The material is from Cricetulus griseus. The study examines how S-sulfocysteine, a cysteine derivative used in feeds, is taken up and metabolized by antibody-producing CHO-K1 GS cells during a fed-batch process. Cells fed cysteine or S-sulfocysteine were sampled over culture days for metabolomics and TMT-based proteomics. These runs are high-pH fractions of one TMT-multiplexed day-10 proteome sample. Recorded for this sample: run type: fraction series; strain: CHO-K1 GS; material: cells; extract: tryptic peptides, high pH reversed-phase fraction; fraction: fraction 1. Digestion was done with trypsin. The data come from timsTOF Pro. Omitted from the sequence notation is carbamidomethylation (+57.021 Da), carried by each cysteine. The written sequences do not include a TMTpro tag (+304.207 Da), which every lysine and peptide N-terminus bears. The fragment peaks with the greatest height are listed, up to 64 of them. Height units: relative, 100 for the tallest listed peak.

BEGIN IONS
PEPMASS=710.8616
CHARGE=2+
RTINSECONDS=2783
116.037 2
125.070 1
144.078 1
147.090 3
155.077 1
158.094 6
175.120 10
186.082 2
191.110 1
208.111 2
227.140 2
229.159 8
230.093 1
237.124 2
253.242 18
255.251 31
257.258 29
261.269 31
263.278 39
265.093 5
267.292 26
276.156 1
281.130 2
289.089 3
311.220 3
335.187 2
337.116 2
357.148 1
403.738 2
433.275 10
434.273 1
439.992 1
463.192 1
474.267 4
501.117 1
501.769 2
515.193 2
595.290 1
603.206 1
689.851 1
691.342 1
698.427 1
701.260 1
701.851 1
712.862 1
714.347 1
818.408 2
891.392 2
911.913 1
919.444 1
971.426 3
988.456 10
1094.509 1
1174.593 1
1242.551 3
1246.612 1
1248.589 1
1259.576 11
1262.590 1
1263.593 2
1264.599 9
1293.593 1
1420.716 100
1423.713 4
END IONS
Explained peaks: y(1)+ +R (175.120) | y(4)+ +GEL (474.267) | y(8)+ (988.456) | b(1)+ +Q (433.275) | b(8)+ (1246.612) | y(1)-NH3+ (158.094) | y(6)-NH3+ (714.347) | y(8)-NH3+ (971.426) | precursor+ (1420.716)
Best hit: QPCQEGELR [very likely]
Molecular formula: C52[13C]7H98N16[15N]2O20S | Share of listed intensity explained: 34% | Observed mass: 1419.709 Da | Order not fixed by the main ion series: P2-E5, G6-L8